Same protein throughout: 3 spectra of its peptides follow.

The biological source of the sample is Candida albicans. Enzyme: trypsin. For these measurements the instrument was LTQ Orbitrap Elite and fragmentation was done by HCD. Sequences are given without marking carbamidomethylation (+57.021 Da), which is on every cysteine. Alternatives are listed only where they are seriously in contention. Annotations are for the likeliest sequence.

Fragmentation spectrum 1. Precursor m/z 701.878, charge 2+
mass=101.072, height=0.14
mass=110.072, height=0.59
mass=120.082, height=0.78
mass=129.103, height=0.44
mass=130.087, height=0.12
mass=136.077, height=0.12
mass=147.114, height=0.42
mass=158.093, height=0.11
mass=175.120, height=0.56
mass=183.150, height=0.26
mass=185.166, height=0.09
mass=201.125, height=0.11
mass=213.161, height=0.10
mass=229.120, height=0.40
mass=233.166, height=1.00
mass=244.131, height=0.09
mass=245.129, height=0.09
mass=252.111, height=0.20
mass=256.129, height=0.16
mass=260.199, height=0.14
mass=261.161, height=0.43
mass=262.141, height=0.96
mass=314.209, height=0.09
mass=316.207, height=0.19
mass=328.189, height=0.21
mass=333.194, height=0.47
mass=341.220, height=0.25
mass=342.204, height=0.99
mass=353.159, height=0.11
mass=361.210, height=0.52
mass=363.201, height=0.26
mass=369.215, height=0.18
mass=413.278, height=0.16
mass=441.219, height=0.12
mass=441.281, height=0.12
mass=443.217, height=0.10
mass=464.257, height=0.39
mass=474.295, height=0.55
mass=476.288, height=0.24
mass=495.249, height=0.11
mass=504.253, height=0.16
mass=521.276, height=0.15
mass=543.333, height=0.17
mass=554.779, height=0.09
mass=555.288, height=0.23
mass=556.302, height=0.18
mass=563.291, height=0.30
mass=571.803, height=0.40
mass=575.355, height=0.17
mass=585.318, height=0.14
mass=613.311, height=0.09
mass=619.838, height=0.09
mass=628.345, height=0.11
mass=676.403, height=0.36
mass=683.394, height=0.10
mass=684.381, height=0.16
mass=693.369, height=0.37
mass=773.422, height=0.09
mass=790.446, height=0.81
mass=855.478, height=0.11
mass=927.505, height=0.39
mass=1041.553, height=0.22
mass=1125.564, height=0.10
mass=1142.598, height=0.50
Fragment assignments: 175.120 y1, 363.201 y3, 476.288 y4, 575.355 y5, 676.403 y6, 790.446 y7, 927.505 y8, 464.257 y8++, 1041.553 y9, 521.276 y9++, 1142.598 y10, 571.803 y10++, 628.345 y11++, 261.161 b2, 613.311 b5, 158.093 y1-NH3, 245.129 y2-NH3, 773.422 y7-NH3, 1125.564 y10-NH3, 563.291 y10-NH3++, 619.838 y11-NH3++, 233.166 a2, 585.318 a5, 693.369 parent-NH3++, 185.166 internal-VI-CO, 201.125 internal-TV, 213.161 internal-VI, 252.111 internal-NH, 314.209 internal-TVI, 353.159 internal-TNH, 110.072 immonium H, 120.082 immonium F
Candidate: FITNHNTVITSR (prob. 99%)

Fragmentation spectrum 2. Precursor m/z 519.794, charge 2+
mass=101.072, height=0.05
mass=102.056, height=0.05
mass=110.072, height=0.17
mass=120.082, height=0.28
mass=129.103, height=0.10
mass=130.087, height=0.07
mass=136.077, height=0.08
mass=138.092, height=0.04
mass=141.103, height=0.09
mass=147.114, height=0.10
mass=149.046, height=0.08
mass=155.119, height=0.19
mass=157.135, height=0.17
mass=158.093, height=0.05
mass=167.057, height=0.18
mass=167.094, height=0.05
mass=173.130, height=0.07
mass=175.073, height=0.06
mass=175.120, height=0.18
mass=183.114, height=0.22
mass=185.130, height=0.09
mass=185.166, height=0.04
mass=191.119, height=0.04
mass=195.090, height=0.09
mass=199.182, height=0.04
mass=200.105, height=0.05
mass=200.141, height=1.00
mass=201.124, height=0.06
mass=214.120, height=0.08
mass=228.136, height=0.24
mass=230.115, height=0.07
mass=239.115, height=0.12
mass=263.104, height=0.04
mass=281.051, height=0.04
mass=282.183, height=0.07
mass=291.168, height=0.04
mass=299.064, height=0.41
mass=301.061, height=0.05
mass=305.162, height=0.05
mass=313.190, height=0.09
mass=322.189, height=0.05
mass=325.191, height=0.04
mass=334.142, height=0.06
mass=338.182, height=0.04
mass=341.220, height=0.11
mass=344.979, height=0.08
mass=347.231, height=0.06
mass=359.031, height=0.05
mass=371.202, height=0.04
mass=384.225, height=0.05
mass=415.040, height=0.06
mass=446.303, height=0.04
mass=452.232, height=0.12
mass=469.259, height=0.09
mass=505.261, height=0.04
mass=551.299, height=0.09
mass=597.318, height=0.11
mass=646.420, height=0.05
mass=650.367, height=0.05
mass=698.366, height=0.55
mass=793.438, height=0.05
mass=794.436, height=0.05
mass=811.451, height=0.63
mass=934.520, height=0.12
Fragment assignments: 175.120 y1, 322.189 y2, 469.259 y3, 597.318 y4, 698.366 y5, 811.451 y6, 228.136 b2, 341.220 b3, 158.093 y1-NH3, 305.162 y2-NH3, 452.232 y3-NH3, 793.438 y6-H2O, 200.141 a2, 230.115 internal-TQ, 101.072 immonium Q, 120.082 immonium F, 794.436 y6-H2O iso1
Candidate: NLLTQFFR (prob. 99%)
Probably mixed in: AIAGALVDAESLVSLK (3+), giving 147.114 y1, 185.130 b2, 313.190 b4, 347.231 y3, 384.225 b5, 446.303 y4, 646.420 y6

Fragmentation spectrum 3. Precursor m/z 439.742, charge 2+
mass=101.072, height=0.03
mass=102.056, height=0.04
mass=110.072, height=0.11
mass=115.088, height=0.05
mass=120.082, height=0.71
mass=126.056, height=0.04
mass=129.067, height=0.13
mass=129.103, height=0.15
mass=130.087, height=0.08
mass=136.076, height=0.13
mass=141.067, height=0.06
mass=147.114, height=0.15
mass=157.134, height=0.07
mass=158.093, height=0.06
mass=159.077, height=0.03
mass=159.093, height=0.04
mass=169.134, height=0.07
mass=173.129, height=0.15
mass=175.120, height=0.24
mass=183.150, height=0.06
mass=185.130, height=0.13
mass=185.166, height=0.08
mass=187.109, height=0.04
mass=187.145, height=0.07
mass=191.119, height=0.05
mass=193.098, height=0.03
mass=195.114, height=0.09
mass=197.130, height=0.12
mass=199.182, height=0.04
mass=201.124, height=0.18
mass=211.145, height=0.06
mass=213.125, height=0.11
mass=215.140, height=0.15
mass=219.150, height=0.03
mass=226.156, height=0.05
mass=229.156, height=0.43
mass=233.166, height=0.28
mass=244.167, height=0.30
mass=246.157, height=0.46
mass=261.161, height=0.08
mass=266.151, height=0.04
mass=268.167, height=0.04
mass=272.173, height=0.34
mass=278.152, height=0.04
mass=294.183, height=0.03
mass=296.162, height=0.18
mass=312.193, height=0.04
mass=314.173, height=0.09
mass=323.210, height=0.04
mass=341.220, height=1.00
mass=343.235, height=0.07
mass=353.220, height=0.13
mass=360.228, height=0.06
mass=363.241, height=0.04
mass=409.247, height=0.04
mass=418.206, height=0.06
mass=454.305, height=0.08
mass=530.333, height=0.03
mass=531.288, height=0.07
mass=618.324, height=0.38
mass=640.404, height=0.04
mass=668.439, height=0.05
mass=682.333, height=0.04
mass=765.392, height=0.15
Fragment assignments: 175.120 y1, 246.157 y2, 418.206 y4, 531.288 y5, 266.151 y5++, 618.324 y6, 765.392 y7, 261.161 b2, 158.093 y1-NH3, 233.166 a2, 120.082 immonium F
Candidate: IFSLGDAR (prob. 99%)

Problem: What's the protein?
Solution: Importin N-terminal domain-containing protein (CAALFM_C700340CA, A0A1D8PQJ7).

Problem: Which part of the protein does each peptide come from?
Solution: FITNHNTVITSR (439-450), IFSLGDAR (822-829), NLLTQFFR (933-940).

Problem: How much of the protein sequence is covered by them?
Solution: Together they cover 28 out of 971 residues (3%).